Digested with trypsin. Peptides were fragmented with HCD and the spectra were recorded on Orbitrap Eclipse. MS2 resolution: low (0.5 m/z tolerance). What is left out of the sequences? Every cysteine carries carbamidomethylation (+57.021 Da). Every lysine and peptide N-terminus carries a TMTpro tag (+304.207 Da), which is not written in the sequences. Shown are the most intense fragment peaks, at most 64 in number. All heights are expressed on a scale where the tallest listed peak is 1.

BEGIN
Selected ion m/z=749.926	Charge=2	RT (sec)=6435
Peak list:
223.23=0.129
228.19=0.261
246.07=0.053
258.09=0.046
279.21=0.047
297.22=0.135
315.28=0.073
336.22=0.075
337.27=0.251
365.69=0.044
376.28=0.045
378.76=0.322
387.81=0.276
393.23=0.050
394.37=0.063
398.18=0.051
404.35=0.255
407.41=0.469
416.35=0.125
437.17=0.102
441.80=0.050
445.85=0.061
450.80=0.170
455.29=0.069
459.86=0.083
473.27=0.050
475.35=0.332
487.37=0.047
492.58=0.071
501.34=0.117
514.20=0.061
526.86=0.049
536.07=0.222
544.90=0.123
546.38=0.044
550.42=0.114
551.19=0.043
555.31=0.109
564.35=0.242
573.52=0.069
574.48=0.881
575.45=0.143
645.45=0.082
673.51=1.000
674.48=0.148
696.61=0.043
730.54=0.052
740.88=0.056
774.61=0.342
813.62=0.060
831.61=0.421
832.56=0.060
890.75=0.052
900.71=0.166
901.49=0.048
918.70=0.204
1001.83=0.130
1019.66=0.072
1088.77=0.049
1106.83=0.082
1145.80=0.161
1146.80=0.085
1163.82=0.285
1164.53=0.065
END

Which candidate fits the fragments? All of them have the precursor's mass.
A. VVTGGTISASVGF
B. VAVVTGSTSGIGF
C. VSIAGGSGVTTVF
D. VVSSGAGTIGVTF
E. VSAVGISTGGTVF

B (VAVVTGSTSGIGF). Looking at matched b and y ions, we get 3 for A, 13 for B, 1 for C, 2 for D and 4 for E.

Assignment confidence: almost certain, 99%
Assigned peaks: 673.51 -> b4, 574.48 -> b3, 831.61 -> b6, 774.61 -> b5, 475.35 -> b2, 1163.82 -> b10, 404.35 -> b1, 918.70 -> b7, 900.71 -> b7-H2O, 1145.80 -> b10-H2O, 674.48 -> b4 isotope, 575.45 -> b3 isotope, 223.23 -> y2, 1146.80 -> b10-H2O isotope, 645.45 -> a4, 1106.83 -> b9, 336.22 -> y3, 1019.66 -> b8, 813.62 -> b6-H2O, 832.56 -> b6 isotope, 393.23 -> y4, 1088.77 -> b9-H2O, 546.38 -> a3